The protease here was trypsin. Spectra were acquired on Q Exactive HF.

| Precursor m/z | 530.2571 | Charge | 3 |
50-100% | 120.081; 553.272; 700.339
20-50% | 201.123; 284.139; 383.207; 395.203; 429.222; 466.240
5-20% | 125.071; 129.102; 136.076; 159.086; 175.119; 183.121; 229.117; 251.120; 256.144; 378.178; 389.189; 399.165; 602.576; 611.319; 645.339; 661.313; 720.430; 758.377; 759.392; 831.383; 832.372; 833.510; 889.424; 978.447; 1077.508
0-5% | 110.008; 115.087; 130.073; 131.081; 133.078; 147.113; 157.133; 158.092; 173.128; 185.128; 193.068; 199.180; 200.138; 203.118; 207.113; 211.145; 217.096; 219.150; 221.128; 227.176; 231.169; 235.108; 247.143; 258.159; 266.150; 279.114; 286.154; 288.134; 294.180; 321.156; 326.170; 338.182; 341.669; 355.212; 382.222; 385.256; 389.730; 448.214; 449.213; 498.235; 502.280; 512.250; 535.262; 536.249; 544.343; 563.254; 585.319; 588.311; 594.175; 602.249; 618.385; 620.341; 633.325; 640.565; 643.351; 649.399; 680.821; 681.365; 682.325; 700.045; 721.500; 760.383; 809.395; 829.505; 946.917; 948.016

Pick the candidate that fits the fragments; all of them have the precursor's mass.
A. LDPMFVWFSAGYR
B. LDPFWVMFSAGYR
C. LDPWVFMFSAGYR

Result: C, LDPWVFMFSAGYR. Number of matched b and y ions: 10 for A, 12 for B and 15 for C.

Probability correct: 99%
Assigned peaks: imm. F = 120.081, imm. Y = 136.076, y1-NH3 = 158.092, y1 = 175.119, a2 = 201.123, internal-FS-CO = 207.113, internal-FS-H2O = 217.096, internal-VF-CO = 219.150, b2 = 229.117, internal-FS = 235.108, internal-VF = 247.143, internal-FM-CO = 251.120, internal-PW-CO = 256.144, internal-WV-CO = 258.159, internal-FM = 279.114, internal-PW = 284.139, internal-WV = 286.154, y2-NH3 = 321.156, b3 = 326.170, y2 = 338.182, y6-H2O++ = 341.669, y3-NH3 = 378.178, internal-PWV = 383.207, y3 = 395.203, internal-DPW = 399.165, y4-NH3 = 449.213, y4 = 466.240, internal-DPWV = 498.235, b4 = 512.250, y5-H2O = 535.262, y5-NH3 = 536.249, y5 = 553.272, b5 = 611.319, internal-PWVFM = 661.313, y11++ = 680.821, y6-H2O = 682.325, y6 = 700.339, y7 = 831.383, b7 = 889.424, y8 = 978.447, y9 = 1077.508